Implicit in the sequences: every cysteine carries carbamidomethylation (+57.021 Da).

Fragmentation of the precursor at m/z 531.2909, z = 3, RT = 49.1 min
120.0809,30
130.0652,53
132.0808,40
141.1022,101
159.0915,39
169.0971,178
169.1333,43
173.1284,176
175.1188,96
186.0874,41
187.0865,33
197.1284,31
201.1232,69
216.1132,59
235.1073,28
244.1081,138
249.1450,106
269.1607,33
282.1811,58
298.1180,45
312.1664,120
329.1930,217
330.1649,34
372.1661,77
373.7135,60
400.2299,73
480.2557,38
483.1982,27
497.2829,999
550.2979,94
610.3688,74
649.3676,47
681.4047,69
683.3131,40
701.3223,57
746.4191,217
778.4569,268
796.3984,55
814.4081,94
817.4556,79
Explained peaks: 175.1188 y(1), 329.1930 y(3), 400.2299 y(4), 497.2829 y(5), 249.1450 y(5)^2, 610.3688 y(6), 681.4047 y(7), 778.4569 y(8), 201.1232 b(2), 330.1649 b(3), 701.3223 b(6), 814.4081 b(7), 312.1664 y(3)-NH3, 480.2557 y(5)-NH3, 683.3131 b(6)-H2O, 796.3984 b(7)-H2O, 173.1284 a(2), 141.1022 internal-PA-CO, 169.0971 internal-PA, 186.0874 internal-GQ, 216.1132 internal-WG-CO, 244.1081 internal-WG, 282.1811 internal-LPA, 372.1661 internal-WGQ, 159.0915 W immonium
Ranked matches:
- TVEWGQLPALPAPGR (confidence 99%)
Modifications: none; Elemental formula: C73H114N20O20; Calculated monoisotopic mass: 1590.8518 Da; Precursor error: -0.6 ppm; Share of listed intensity explained: 79%; Source protein: Kelch-like protein 33 (KLHL33, A6NCF5); Protein positions: 247-261; Residues the ladder does not order: T1-V2, W4-Q6, P13-G14

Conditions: The sample comes from Homo sapiens. The sample was digested using trypsin. The spectra were recorded with HCD fragmentation.